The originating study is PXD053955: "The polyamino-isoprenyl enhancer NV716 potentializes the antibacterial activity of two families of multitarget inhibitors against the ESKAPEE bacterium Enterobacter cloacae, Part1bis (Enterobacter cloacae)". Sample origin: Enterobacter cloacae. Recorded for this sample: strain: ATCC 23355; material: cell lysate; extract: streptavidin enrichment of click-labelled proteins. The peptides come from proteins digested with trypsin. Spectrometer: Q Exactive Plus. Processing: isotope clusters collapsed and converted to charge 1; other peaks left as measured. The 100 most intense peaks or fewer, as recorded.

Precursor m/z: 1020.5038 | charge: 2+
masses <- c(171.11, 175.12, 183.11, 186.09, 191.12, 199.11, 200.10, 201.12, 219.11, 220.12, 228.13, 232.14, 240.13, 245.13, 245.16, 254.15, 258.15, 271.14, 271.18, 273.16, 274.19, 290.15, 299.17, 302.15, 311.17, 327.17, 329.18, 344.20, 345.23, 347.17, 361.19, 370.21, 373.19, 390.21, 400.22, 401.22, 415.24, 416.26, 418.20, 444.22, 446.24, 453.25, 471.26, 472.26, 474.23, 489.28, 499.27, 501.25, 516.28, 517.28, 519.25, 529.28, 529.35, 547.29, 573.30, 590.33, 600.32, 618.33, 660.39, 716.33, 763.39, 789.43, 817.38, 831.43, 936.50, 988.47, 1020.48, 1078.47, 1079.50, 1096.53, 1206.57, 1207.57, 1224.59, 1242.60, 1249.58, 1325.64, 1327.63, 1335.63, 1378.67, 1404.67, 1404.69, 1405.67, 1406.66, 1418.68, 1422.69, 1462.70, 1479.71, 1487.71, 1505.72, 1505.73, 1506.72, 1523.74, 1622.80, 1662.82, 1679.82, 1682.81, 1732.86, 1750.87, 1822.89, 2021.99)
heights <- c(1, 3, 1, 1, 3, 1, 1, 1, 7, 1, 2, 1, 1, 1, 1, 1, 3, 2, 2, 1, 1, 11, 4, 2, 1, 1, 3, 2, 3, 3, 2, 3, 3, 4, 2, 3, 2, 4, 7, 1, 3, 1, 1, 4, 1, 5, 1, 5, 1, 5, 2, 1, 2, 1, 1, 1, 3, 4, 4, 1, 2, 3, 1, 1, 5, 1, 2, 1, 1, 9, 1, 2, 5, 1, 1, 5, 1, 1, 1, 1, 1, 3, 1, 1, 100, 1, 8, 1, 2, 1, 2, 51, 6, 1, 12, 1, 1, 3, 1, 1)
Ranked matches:
* AFAAGVTPTQC(+57.02)FEMLAAVR	99%
Modifications: carbamidomethylation on C11 | Formula: C90H142N24O26S2 | Theoretical neutral mass: 2038.9969 Da | Error: -1.9 ppm | Matched intensity: 80% | Cleavages seen: 17 of 18 | Organism: Enterobacter cloacae | Measured neutral mass: 2038.993 Da
Ion assignments:
internal AV	171.11
y1	175.12
internal VT-H2O	183.11
a2	191.12
internal TP	199.11
internal AAG	200.10
internal VT	201.12
b2	219.11
b2 13C	220.12
internal AGV	228.13
internal GVT-H2O	240.13
internal GVT	258.15
y2	274.19
b3	290.15
internal AAGV	299.17
internal PTQ	327.17
internal AGVT	329.18
y3	345.23
internal FAAG	347.17
b4	361.19
a5	390.21
y4	416.26
b5	418.20
a6	489.28
b6-H2O	499.27
b6	517.28
y5	529.35
a7	590.33
b7-H2O	600.32
b7	618.33
y6	660.39
y7	789.43
y8	936.50
y9-NH3	1079.50
y9	1096.53
y10-H2O	1206.57
y10-NH3	1207.57
y10	1224.59
y11	1325.64
y12-H2O	1404.67
y12-NH3	1405.67
y12-NH3 13C	1406.66
y12	1422.69
y13-H2O	1505.72
y13-H2O 13C	1506.72
y13	1523.74
y14	1622.80
y15	1679.82
y16-H2O	1732.86
y16	1750.87